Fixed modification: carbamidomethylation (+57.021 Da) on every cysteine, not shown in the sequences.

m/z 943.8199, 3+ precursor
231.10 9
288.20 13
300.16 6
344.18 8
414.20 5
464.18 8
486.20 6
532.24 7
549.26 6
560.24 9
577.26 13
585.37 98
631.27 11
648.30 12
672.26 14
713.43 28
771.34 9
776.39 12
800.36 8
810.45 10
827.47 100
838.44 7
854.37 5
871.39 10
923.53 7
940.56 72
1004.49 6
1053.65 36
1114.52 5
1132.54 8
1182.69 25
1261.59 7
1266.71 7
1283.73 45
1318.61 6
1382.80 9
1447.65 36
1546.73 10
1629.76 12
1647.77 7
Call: LADNYAKPMQEGEVTELLNQPSILR
P(correct): 0.99
Lower-ranked matches: none found
PTMs: none; Chemical formula: C123H201N33O41S; Calculated mass: 2828.4378 Da; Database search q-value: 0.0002; Taxon: Nitrososphaera viennensis; Stretches of unproven order: L1-D3, P8-M9, P21-I23, L24-R25
Fragment annotation: 288.20 y2, 585.37 y5, 713.43 y6, 827.47 y7, 940.56 y8, 1053.65 y9, 1182.69 y10, 1283.73 y11, 1382.80 y12, 300.16 b3, 414.20 b4, 577.26 b5, 648.30 b6, 776.39 b7, 1004.49 b9, 1132.54 b10, 1261.59 b11, 1318.61 b12, 1447.65 b13, 1546.73 b14, 1647.77 b15, 810.45 y7-NH3, 923.53 y8-NH3, 1266.71 y11-NH3, 560.24 b5-NH3, 631.27 b6-NH3, 1629.76 b15-H2O, 549.26 a5, 231.10 int. TE, 344.18 int. TEL, 464.18 int. ADNY, 486.20 int. PMQE, 672.26 int. PMQEGE

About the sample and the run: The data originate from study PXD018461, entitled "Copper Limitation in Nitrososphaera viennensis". Origin (species): Nitrososphaera viennensis EN76. Experimental condition: strain: EN76; material: cells; treatment: copper limitation (TETA chelator); time: 13 days; extract: TRIzol protein extract. Proteolysis: trypsin. The instrument used was Q Exactive Plus. Note that fragments of known charge are reported as if singly charged.